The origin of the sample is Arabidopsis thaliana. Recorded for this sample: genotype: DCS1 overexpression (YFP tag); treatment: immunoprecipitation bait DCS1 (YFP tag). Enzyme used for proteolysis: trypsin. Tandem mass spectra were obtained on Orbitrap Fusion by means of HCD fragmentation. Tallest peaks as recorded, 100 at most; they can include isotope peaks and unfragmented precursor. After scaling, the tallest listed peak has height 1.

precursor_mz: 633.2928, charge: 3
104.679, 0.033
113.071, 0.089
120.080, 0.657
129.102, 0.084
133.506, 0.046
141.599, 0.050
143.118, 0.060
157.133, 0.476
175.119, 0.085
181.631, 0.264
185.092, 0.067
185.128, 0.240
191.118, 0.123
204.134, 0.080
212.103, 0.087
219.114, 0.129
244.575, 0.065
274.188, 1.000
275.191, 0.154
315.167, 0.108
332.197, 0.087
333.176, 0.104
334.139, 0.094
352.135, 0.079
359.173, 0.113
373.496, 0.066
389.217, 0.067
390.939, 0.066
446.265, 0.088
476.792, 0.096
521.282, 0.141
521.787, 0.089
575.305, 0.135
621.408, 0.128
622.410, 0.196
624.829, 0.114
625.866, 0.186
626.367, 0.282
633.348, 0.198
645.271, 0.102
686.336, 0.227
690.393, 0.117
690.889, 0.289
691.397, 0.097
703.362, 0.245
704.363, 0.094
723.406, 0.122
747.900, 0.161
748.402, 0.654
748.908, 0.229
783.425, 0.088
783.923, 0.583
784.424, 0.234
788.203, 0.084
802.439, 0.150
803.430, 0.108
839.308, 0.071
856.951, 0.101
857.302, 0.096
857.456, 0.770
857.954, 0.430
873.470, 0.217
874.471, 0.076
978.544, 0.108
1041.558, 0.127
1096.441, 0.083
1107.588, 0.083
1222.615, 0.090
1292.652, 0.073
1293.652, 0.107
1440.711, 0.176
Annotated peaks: imm(F) at 120.080; y6 at 703.362; y6-NH3 at 686.336; y8 at 873.470; y7 at 802.439; y10^2 at 521.282; y5 at 575.305; y10 at 1041.558; y3-H2O at 315.167; y3 at 333.176; y6+i at 704.363; y10^2+i at 521.787; y4 at 446.265; y1-H2O at 129.102; b11 at 1096.441; y2 at 204.134; b3 at 352.135; y8+i at 874.471; b8-H2O at 839.308
Peptide call: GM(+15.99)FGMTTDPAAVQELEGK (75%); GMFGM(+15.99)TTDPAAVQELEGK (20%)
These differ only in where the modification sits.
Measured neutral mass: 1896.857 Da